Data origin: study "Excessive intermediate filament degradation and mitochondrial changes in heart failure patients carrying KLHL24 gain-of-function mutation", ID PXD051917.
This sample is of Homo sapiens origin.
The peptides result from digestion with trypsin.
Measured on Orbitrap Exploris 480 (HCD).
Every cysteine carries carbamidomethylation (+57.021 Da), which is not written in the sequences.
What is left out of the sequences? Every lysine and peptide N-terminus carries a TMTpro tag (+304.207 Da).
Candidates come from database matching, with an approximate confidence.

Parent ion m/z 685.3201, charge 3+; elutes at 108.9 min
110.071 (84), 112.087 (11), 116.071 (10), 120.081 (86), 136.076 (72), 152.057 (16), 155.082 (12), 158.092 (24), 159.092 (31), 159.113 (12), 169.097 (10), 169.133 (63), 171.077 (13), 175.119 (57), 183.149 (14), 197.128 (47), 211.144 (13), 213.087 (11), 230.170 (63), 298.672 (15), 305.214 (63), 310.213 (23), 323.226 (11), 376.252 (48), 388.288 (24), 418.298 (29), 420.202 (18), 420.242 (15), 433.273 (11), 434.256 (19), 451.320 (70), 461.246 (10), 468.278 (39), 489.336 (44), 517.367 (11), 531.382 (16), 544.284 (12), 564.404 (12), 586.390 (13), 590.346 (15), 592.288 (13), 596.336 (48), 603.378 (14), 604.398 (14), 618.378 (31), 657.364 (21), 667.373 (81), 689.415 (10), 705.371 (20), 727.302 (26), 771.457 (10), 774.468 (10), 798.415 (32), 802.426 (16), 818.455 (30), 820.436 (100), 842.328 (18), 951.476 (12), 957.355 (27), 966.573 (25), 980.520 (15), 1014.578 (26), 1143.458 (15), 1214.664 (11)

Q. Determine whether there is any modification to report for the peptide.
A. The answer is no.

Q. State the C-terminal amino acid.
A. The residue is arginine (R).

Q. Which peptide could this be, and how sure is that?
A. YQAMLSVDDCFGMGR
Posterior probability: 99%

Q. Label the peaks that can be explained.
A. Imm-R-17 = 112.087, Imm-F = 120.081, Imm-Y = 136.076, y1-17 = 158.092, y1 = 175.119, cleaved tag = 305.214, y4 = 420.202, b1 = 468.278, b2 = 596.336, b3 = 667.373, y6 = 727.302, b4 = 798.415, y7 = 842.328, y8 = 957.355, b6-18 = 980.520, y10 = 1143.458

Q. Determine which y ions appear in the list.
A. y1, y4, y6, y7, y8 and y10.

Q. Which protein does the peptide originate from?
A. Prolyl 4-hydroxylase subunit alpha-2 (P4HA2, O15460), residues 160 to 174.